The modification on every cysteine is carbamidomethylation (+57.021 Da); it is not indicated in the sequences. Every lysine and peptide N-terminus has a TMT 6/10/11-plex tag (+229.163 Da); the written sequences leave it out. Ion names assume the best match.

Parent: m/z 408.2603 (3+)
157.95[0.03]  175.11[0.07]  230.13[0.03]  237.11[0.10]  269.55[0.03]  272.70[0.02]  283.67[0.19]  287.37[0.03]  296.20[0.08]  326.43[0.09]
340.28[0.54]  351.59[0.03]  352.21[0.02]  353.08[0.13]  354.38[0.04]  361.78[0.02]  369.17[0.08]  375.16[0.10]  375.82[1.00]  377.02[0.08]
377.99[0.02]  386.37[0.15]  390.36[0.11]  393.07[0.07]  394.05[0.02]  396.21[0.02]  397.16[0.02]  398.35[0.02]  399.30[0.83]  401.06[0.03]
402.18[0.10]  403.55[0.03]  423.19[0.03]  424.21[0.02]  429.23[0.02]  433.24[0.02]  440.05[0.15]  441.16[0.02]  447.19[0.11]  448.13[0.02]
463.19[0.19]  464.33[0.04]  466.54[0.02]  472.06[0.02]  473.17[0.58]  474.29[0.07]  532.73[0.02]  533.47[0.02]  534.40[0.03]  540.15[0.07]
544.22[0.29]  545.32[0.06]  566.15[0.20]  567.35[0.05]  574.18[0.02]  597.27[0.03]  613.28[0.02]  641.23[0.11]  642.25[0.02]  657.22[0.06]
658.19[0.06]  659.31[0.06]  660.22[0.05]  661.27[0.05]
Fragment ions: 473.17 -> y2, 237.11 -> y2 2+, 544.22 -> y3, 657.22 -> y4, 429.23 -> b2, 566.15 -> b3, 283.67 -> b3 2+, 340.28 -> b4 2+, 375.82 -> b5 2+, 402.18 -> parent-H2O 3+, 474.29 -> y2 isotope, 545.32 -> y3 isotope
Match: AQHIAPK [0.85]
Modifications: only the fixed ones | Elemental formula: C50[13C]8H97N13[15N]2O13 | Calculated monoisotopic mass: 1221.7599 Da | Error: -0.7 ppm | Bonds covered: 4 of 6 | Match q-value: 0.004 | Measured neutral mass: 1221.759 Da | Order taken from the database: A1-Q2, P6-K7

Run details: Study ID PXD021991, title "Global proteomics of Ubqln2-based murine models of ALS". The study covers Homo sapiens and Mus musculus. Recorded for this sample: material: hippocampus; tmt channels: Ubqln2 knockout and wild type littermates mixed; method: TMT10-plex SPS-MS3, Orbitrap Fusion; fraction: 10. Enzymatic digestion was performed using trypsin. Fragmented by CID. Fragment tolerance: 0.5 m/z.